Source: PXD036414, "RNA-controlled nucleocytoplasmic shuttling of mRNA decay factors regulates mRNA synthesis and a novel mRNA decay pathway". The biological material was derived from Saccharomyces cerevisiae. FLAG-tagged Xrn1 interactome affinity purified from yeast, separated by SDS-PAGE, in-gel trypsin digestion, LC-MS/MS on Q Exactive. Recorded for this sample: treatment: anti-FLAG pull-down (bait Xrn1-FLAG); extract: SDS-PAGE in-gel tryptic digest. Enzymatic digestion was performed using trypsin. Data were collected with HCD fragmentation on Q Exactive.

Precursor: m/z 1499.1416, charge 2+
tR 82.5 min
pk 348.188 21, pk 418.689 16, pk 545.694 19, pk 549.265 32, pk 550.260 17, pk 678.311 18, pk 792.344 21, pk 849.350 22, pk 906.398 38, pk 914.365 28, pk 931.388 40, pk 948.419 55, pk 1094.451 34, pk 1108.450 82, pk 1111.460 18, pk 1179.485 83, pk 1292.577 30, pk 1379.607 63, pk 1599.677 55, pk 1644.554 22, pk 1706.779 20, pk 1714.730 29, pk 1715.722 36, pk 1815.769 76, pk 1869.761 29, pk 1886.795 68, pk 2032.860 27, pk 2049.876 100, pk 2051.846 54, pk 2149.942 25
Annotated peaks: 348.19 y3 +SNK, 549.27 y5 +NS, 678.31 y6 +E, 792.34 y7 +N, 906.40 y8 +N, 1108.45 y10 +SD, 1179.49 y11 +A, 1292.58 y12 +L, 1379.61 y13 +S, 1599.68 y15 +GY, 1714.73 y16 +D, 1815.77 y17 +T, 1886.80 y18 +A, 2049.88 y19 +Y, 849.35 b8, 948.42 b9 +V, 1111.46 b10 +Y, 1869.76 y18-NH3, 2032.86 y19-NH3, 931.39 b9-NH3, 1094.45 b10-NH3, 1715.72 y16 isotope
Putative IDs:
  NSSAFNNNVYATDGYSLASDNNENSSNK (almost certain, 99%)
PTMs: none
Monoisotopic mass: 2996.2656 Da
Share of listed intensity explained: 83%
Bond coverage: 15 of 27
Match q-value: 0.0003
Protein match: m7GpppN-mRNA hydrolase (DCP2, P53550)
Species: Saccharomyces cerevisiae
Measured neutral mass: 2996.269 Da